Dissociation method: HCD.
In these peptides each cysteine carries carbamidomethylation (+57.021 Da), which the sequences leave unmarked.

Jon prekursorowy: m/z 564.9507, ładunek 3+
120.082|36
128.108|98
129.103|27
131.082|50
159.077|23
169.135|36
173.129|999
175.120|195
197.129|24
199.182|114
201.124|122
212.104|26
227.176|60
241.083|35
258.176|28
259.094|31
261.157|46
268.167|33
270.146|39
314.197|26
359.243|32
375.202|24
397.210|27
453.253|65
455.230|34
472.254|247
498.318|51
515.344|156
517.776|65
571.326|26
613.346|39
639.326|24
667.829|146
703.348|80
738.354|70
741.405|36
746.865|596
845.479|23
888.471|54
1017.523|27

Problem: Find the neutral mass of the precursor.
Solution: The m/z less the proton mass (1.00728), all multiplied by 3, is 1691.830 Da.

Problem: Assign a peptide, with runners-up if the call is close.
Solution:
- SISAGNEEFQDAIRR (99%)

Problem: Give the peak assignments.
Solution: 175.120 -> y1, 515.344 -> y4, 258.176 -> y4++, 453.253 -> y7++, 517.776 -> y8++, 667.829 -> y11++, 703.348 -> y12++, 746.865 -> y13++, 201.124 -> b2, 314.197 -> y2-NH3, 498.318 -> y4-NH3, 613.346 -> y5-NH3, 741.405 -> y6-NH3, 888.471 -> y7-NH3, 1017.523 -> y8-NH3, 738.354 -> y13-NH3++, 270.146 -> b3-H2O, 173.129 -> a2, 131.082 -> int. SA-CO, 159.077 -> int. SA, 241.083 -> int. EE-H2O, 259.094 -> int. EE, 120.082 -> immonium F

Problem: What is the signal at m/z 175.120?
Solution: It is y1 at m/z 175.120: the last residue (R), charge 1+.